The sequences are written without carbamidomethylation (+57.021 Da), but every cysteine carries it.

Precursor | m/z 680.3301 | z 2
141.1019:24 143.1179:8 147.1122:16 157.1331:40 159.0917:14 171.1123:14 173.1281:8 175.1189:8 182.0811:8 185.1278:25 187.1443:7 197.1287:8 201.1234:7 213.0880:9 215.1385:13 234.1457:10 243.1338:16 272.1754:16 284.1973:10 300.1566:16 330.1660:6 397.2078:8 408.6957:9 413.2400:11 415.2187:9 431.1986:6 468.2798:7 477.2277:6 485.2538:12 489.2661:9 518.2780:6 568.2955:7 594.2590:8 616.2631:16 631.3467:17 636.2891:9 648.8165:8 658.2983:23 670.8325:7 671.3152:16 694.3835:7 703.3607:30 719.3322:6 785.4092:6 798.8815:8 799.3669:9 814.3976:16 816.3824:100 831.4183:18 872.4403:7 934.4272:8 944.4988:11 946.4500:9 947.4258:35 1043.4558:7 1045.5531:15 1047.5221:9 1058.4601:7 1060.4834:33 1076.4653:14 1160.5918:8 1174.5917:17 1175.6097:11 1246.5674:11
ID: LGLEMPNQDQSK
Assignment confidence: 0.99
Modified residues: none; Elemental formula: C56H94N16O21S; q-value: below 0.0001; From protein: Pseudouridylate synthase RPUSD4, mitochondrial (Rpusd4, G3HFJ7); Residues: 356-367; Species: Cricetulus griseus; Stretches of unproven order: N7-Q8, D9-Q10
Explained peaks: 816.38 is y7 | 947.43 is y8 | 147.11 is y1 | 671.32 is parent-H2O(2+) | 300.16 is internal GLE | 1076.47 is y9 | 171.11 is b2 | 413.24 is b4 | 1246.57 is y11 | 284.20 is b3 | 234.15 is y2 | 408.70 is y7(2+) | 799.37 is y7-NH3 | 143.12 is a2 | 1058.46 is y9-H2O | 719.33 is y6 | 477.23 is y4 | 431.20 is internal GLEM

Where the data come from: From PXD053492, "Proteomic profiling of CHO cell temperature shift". Biological source: Cricetulus griseus. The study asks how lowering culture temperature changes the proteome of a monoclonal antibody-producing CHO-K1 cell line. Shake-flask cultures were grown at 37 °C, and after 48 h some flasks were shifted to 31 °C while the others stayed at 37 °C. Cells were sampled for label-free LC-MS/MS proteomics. Sample details: strain: CHO-K1 (monoclonal antibody producing); material: cells; medium: SFM-II; treatment: temperature shift to 31 °C. Digestion: trypsin. MS instrument: Orbitrap Eclipse | fragmentation: HCD.